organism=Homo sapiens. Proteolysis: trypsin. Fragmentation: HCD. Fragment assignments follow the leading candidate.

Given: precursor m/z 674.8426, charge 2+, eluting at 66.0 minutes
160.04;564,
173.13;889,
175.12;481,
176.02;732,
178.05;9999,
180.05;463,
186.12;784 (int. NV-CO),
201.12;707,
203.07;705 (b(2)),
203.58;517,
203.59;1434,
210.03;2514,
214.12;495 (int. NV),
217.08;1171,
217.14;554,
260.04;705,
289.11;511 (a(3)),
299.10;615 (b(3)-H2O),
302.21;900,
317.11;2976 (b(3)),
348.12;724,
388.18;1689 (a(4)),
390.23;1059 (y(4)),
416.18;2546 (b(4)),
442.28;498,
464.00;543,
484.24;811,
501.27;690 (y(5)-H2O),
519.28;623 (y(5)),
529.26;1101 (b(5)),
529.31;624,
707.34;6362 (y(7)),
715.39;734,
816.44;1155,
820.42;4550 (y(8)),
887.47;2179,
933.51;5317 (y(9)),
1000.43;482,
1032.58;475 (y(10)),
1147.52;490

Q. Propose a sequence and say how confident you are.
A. SDNVLLGMEGSVK
Chance of being right: 99%

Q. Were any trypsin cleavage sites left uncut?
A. It has none.

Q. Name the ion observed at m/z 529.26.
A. You are looking at b(5) at m/z 529.26, which corresponds to the first 5 residues (SDNVL), charge 1+.